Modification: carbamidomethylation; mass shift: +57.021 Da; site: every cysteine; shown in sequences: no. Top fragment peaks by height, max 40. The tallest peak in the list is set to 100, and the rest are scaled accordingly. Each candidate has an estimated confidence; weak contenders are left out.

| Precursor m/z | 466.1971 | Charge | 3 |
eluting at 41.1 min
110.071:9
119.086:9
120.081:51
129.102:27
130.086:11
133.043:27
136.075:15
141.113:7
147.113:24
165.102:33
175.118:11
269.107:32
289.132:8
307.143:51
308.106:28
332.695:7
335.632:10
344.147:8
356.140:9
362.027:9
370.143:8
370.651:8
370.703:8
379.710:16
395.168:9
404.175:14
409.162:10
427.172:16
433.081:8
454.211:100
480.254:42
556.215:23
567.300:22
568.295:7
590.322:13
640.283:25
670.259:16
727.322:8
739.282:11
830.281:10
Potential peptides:
* MHSAENCIFCK 99%
PTMs: only the fixed ones | Molecular formula: C57H89N17O18S3 | Theoretical neutral mass: 1395.5734 Da | Precursor error: -2.8 ppm | Intensity explained: 65% | Backbone bonds with an ion: 9 of 10 | Protein: Hit-family hydrolase (BATR1942_02645, A0ABM5LU96) | Protein's organism: Bacillus atrophaeus | Measured neutral mass: 1395.569 Da
Annotated peaks: 110.07 (immonium H) | 120.08 (immonium F) | 129.10 (y1-18) | 130.09 (y1-17) | 133.04 (immonium C(cam)) | 147.11 (y1) | 269.11 (b2) | 289.13 (y2-18) | 307.14 (y2) | 308.11 (int. FC) | 335.63 (b6^2+) | 356.14 (b3) | 409.16 (b4-18) | 427.17 (b4) | 454.21 (y3) | 556.22 (b5) | 567.30 (y4) | 670.26 (b6) | 727.32 (y5) | 830.28 (b7)

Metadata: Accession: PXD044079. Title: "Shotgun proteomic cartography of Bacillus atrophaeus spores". The sample was taken from Bacillus atrophaeus ATCC 9372. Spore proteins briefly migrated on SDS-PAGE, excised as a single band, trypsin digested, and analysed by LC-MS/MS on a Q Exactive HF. Sample conditions: strain: ATCC 9372; material: spores; extract: SDS-PAGE single band, trypsin digest. The peptides result from digestion with trypsin. Instrument | Q Exactive HF.